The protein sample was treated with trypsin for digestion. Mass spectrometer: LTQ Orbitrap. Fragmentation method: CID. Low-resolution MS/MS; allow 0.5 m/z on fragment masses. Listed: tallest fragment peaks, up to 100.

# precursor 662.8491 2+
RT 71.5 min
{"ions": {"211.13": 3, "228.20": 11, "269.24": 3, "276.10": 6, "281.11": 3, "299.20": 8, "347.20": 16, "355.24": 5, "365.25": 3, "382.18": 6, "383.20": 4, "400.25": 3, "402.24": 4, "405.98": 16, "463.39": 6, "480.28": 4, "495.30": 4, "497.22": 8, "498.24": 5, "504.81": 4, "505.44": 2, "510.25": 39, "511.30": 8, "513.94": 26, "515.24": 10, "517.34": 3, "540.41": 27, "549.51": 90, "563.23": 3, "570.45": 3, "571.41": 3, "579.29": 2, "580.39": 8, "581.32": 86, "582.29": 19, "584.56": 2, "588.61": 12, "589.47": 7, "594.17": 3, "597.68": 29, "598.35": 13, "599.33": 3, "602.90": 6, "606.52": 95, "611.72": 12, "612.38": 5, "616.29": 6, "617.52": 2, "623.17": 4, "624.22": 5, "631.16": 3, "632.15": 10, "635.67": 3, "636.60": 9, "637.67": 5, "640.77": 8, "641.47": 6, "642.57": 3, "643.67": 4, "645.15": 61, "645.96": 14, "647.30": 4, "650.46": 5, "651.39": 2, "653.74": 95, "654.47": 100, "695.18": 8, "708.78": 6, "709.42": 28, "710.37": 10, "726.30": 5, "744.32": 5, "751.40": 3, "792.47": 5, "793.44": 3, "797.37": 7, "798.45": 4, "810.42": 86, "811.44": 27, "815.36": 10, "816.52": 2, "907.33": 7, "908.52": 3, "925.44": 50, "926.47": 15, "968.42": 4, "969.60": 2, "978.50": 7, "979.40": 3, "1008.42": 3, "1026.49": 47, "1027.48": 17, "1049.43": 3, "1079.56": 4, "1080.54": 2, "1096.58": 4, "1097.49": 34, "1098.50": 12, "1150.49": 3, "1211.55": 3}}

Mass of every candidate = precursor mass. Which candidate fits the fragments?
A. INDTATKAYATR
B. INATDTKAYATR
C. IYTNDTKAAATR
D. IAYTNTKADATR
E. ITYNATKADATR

Candidate B.

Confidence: 99%
Fragment assignments: 653.74 prec-H2O²⁺; 606.52 y11²⁺; 549.51 y10²⁺; 810.42 y7; 581.32 y5; 925.44 y8; 1026.49 y9; 510.25 y4; 1097.49 y10; 709.42 y6; 540.41 y10-H2O²⁺; 811.44 y7 isotope; 513.94 y9²⁺; 582.29 y5 isotope; 1027.48 y9 isotope; 347.20 y3; 405.98 y7²⁺; 926.47 y8 isotope; 598.35 b6-H2O; 1098.50 y10 isotope; 228.20 b2; 815.36 b8; 515.24 b5; 710.37 y6 isotope; 299.20 b3; 497.22 b5-H2O; 511.30 y4 isotope; 797.37 b8-H2O; 978.50 b9; 616.29 b6; 382.18 b4-H2O; 276.10 y2; 744.32 b7; 726.30 b7-H2O; 792.47 y7-H2O; 1079.56 y10-H2O; 281.11 b3-H2O; 1008.42 y9-H2O; 1211.55 y11; 211.13 b2-NH3; 979.40 b9 isotope; 563.23 y5-H2O; 1049.43 b10; 400.25 b4; 1150.49 b11; 816.52 b8 isotope